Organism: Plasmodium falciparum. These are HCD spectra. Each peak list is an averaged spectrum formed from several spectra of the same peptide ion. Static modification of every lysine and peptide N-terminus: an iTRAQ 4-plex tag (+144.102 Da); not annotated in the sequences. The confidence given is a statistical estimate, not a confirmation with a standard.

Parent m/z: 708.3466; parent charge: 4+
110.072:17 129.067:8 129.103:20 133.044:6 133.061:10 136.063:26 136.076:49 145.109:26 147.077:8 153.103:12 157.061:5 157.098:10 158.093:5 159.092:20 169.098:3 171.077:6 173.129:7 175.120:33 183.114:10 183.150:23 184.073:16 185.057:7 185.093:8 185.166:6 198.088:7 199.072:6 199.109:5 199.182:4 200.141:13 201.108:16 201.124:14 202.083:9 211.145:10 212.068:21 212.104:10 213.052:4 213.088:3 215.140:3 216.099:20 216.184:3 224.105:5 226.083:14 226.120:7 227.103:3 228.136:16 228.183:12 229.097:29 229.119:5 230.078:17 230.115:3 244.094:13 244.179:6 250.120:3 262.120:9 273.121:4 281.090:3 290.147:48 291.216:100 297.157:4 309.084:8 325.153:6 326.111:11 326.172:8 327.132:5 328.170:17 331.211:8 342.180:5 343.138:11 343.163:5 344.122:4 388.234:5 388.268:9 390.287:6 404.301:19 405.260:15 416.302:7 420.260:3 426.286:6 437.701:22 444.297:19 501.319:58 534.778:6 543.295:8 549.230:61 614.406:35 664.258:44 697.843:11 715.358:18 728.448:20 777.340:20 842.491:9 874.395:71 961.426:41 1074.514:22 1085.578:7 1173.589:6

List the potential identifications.
VSLGINNNEENTPMVISPLDGSDDR (prob. 0.99)

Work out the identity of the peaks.
145.109: cleaved tag
158.093: y1-NH3
175.120: y1
216.184: a1
244.179: b1
273.121: y2-NH3
290.147: y2
326.172: internal PLD
328.170: internal PMV
331.211: b2
342.180: internal INN
343.138: internal NNN
416.302: a3
426.286: b3-H2O
437.701: y8++
444.297: b3
501.319: b4
549.230: y5
614.406: b5
664.258: y6
728.448: b6
777.340: y7
842.491: b7
874.395: y8
961.426: y9
1074.514: y10
1085.578: b9
1173.589: y11

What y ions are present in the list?
y1, y2, y5, y6, y7, y8, y9, y10 and y11.

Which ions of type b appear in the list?
b1, b2, b3, b4, b5, b6, b7 and b9.

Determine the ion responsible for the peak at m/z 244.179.
At m/z 244.179 the ion is b1, which denotes the first residue (V), charge 1+.